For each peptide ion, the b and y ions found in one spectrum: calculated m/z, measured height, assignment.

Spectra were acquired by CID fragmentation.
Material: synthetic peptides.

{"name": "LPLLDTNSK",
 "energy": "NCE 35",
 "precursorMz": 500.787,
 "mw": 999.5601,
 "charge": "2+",
 "ions": [[147.113, 1, "y(1)"], [211.144, 10, "b(2)"], [234.145, 1, "y(2)"], [282.635, 1, "y(5)^2+"], [324.228, 8, "b(3)"], [339.177, 1, "y(6)^2+"], [348.188, 1, "y(3)"], [395.719, 4, "y(7)^2+"], [437.312, 4, "b(4)"], [444.245, 100, "y(8)^2+"], [449.235, 8, "y(4)"], [552.339, 5, "b(5)"], [564.262, 21, "y(5)"], [653.387, 1, "b(6)"], [677.346, 23, "y(6)"], [767.430, 1, "b(7)"], [790.430, 28, "y(7)"], [854.462, 1, "b(8)"], [887.483, 8, "y(8)"]]}

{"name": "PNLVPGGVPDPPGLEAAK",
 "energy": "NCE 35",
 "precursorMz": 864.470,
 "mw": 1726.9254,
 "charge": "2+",
 "ions": [[289.187, 1, "y(3)"], [325.187, 18, "b(3)"], [418.230, 1, "y(4)"], [424.255, 24, "b(4)"], [449.237, 1, "y(9)^2+"], [497.764, 1, "y(10)^2+"], [521.308, 2, "b(5)"], [531.314, 1, "y(5)"], [547.298, 1, "y(11)^2+"], [578.330, 1, "b(6)"], [588.335, 2, "y(6)"], [604.320, 1, "y(13)^2+"], [635.351, 2, "b(7)"], [652.846, 10, "y(14)^2+"], [685.388, 1, "y(7)"], [702.380, 4, "y(15)^2+"], [734.420, 21, "b(8)"], [782.441, 79, "y(8)"], [831.472, 1, "b(9)"], [897.468, 1, "y(9)"], [946.499, 40, "b(10)"], [994.520, 34, "y(10)"], [1043.552, 1, "b(11)"], [1093.589, 2, "y(11)"], [1140.605, 1, "b(12)"], [1150.610, 2, "y(12)"], [1197.626, 1, "b(13)"], [1207.632, 3, "y(13)"], [1304.684, 100, "y(14)"], [1310.710, 1, "b(14)"], [1403.753, 1, "y(15)"], [1439.753, 1, "b(15)"], [1510.790, 1, "b(16)"], [1516.837, 1, "y(16)"], [1581.827, 2, "b(17)"], [1630.880, 1, "y(17)"]]}

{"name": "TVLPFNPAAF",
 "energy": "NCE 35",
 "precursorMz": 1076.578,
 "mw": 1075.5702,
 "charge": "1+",
 "ions": [[308.160, 1, "y(3)"], [314.207, 1, "b(3)"], [405.213, 10, "y(4)"], [411.260, 1, "b(4)"], [519.256, 7, "y(5)"], [558.329, 1, "b(5)"], [666.325, 1, "y(6)"], [672.372, 20, "b(6)"], [763.377, 100, "y(7)"], [769.424, 2, "b(7)"], [840.461, 8, "b(8)"], [876.461, 64, "y(8)"], [911.499, 39, "b(9)"], [975.530, 1, "y(9)"]]}

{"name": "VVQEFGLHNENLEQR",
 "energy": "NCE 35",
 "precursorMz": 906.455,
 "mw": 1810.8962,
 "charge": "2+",
 "ions": [[303.178, 16, "y(2)"], [327.203, 3, "b(3)"], [432.220, 7, "y(3)"], [456.245, 5, "b(4)"], [520.249, 5, "y(8)^2+"], [545.304, 7, "y(4)"], [576.791, 1, "y(9)^2+"], [577.285, 1, "b(10)^2+"], [603.314, 3, "b(5)"], [605.302, 3, "y(10)^2+"], [634.307, 1, "b(11)^2+"], [659.347, 30, "y(5)"], [660.335, 8, "b(6)"], [678.836, 22, "y(11)^2+"], [690.849, 1, "b(12)^2+"], [743.358, 9, "y(12)^2+"], [755.370, 3, "b(13)^2+"], [773.419, 11, "b(7)"], [788.390, 20, "y(6)"], [807.387, 18, "y(13)^2+"], [819.400, 1, "b(14)^2+"], [856.921, 13, "y(14)^2+"], [902.433, 1, "y(7)"], [910.478, 3, "b(8)"], [1024.521, 12, "b(9)"], [1039.492, 100, "y(8)"], [1152.576, 21, "y(9)"], [1153.564, 21, "b(10)"], [1209.597, 69, "y(10)"], [1267.607, 8, "b(11)"], [1356.666, 26, "y(11)"], [1380.691, 13, "b(12)"], [1485.708, 11, "y(12)"], [1509.733, 19, "b(13)"], [1613.767, 3, "y(13)"], [1637.792, 7, "b(14)"]]}

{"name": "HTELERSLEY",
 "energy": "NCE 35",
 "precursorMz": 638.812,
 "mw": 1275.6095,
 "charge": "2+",
 "ions": [[182.081, 1, "y(1)"], [239.114, 17, "b(2)"], [311.124, 2, "y(2)"], [334.174, 1, "y(5)^2+"], [368.156, 3, "b(3)"], [383.696, 1, "b(6)^2+"], [398.695, 1, "y(6)^2+"], [424.208, 1, "y(3)"], [427.212, 3, "b(7)^2+"], [455.237, 1, "y(7)^2+"], [481.241, 3, "b(4)"], [483.754, 14, "b(8)^2+"], [511.240, 1, "y(4)"], [519.759, 1, "y(8)^2+"], [548.275, 100, "b(9)^2+"], [570.283, 1, "y(9)^2+"], [610.283, 7, "b(5)"], [667.341, 9, "y(5)"], [766.384, 4, "b(6)"], [796.384, 9, "y(6)"], [853.416, 2, "b(7)"], [909.468, 14, "y(7)"], [966.500, 9, "b(8)"], [1038.510, 42, "y(8)"], [1095.543, 3, "b(9)"], [1139.558, 28, "y(9)"]]}

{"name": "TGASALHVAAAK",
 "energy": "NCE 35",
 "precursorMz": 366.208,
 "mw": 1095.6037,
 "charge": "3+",
 "ions": [[145.097, 1, "y(3)^2+"], [147.113, 2, "y(1)"], [159.076, 27, "b(2)"], [218.150, 1, "y(2)"], [230.114, 9, "b(3)"], [230.150, 9, "y(5)^2+"], [289.187, 2, "y(3)"], [298.679, 7, "y(6)^2+"], [317.146, 1, "b(4)"], [319.666, 6, "b(7)^2+"], [355.221, 10, "y(7)^2+"], [360.224, 8, "y(4)"], [369.201, 1, "b(8)^2+"], [388.183, 1, "b(5)"], [404.719, 1, "b(9)^2+"], [434.256, 1, "y(9)^2+"], [440.238, 2, "b(10)^2+"], [459.293, 8, "y(5)"], [469.775, 100, "y(10)^2+"], [475.756, 1, "b(11)^2+"], [498.285, 83, "y(11)^2+"], [501.267, 1, "b(6)"], [596.352, 5, "y(6)"], [638.326, 1, "b(7)"], [709.436, 2, "y(7)"], [737.394, 1, "b(8)"], [780.473, 1, "y(8)"], [808.431, 1, "b(9)"], [867.505, 1, "y(9)"], [879.468, 1, "b(10)"], [938.542, 1, "y(10)"]]}

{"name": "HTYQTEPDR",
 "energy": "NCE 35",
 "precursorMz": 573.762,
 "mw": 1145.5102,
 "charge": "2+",
 "ions": [[175.119, 72, "y(1)"], [239.114, 84, "b(2)"], [258.624, 7, "y(4)^2+"], [309.148, 13, "y(5)^2+"], [373.177, 4, "y(6)^2+"], [387.199, 51, "y(3)"], [429.193, 14, "b(7)^2+"], [505.233, 75, "y(8)^2+"], [516.241, 32, "y(4)"], [530.236, 44, "b(4)"], [617.289, 8, "y(5)"], [631.283, 36, "b(5)"], [745.348, 35, "y(6)"], [760.326, 49, "b(6)"], [857.379, 13, "b(7)"], [908.411, 100, "y(7)"], [972.406, 30, "b(8)"], [1009.458, 69, "y(8)"]]}

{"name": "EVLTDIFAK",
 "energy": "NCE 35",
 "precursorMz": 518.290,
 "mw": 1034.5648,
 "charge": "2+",
 "ions": [[147.113, 2, "y(1)"], [218.150, 22, "y(2)"], [229.118, 13, "b(2)"], [297.168, 1, "y(5)^2+"], [342.202, 4, "b(3)"], [347.692, 2, "y(6)^2+"], [365.218, 80, "y(3)"], [404.234, 72, "y(7)^2+"], [443.250, 3, "b(4)"], [453.768, 1, "y(8)^2+"], [478.302, 27, "y(4)"], [558.277, 1, "b(5)"], [593.329, 98, "y(5)"], [671.361, 3, "b(6)"], [694.377, 100, "y(6)"], [807.461, 46, "y(7)"], [818.429, 1, "b(7)"], [889.467, 2, "b(8)"], [906.529, 1, "y(8)"]]}

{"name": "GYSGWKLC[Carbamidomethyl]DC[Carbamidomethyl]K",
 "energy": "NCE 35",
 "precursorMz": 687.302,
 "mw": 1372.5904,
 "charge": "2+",
 "ions": [[221.092, 2, "b(2)"], [307.143, 69, "y(2)"], [308.124, 8, "b(3)"], [348.146, 1, "y(5)^2+"], [365.146, 22, "b(4)"], [412.194, 2, "y(6)^2+"], [422.170, 5, "y(3)"], [505.233, 9, "y(7)^2+"], [533.744, 6, "y(8)^2+"], [534.234, 3, "b(9)^2+"], [551.225, 9, "b(5)"], [577.260, 12, "y(9)^2+"], [582.201, 27, "y(4)"], [658.792, 6, "y(10)^2+"], [695.285, 13, "y(5)"], [792.404, 9, "b(7)"], [823.380, 20, "y(6)"], [952.435, 5, "b(8)"], [1009.459, 7, "y(7)"], [1066.481, 10, "y(8)"], [1067.462, 100, "b(9)"], [1153.513, 3, "y(9)"], [1227.492, 5, "b(10)"]]}